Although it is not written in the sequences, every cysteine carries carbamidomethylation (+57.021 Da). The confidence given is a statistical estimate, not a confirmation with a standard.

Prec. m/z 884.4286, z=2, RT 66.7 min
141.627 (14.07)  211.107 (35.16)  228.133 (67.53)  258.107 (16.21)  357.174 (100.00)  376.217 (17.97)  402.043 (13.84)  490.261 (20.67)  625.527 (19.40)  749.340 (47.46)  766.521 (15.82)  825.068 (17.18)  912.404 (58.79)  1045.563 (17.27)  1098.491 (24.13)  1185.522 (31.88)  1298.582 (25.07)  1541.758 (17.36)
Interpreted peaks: 376.22 y4 | 490.26 y5 | 749.34 y8 | 912.40 y9 | 1098.49 y10 | 1185.52 y11 | 1298.58 y12 | 228.13 b2 | 357.17 b3 | 211.11 b2-NH3 | 258.11 int(QE)
Best match: VQEILSWYGSDNAGTK
P(correct): 0.99
Monoisotopic mass: 1766.8475 Da
Precursor mass error: -2.8 ppm
Share of listed intensity explained: 79%
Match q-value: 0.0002
Organism: Nitrospira moscoviensis
Order taken from the database: V1-Q2, G9-D11, A13-K16

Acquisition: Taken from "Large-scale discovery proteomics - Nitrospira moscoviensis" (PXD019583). This one is from Nitrospira moscoviensis. The sample: run type: fraction series; strain: M-1; genome: NZ_CP011801.1; material: cells; medium: NOB mineral salts medium with nitrite; setting: membrane bioreactor, steady state; extract: soluble protein fraction, high pH reversed-phase fractionated; fraction: high pH fraction 5. Proteolytic enzyme: trypsin. Instrument: Q Exactive.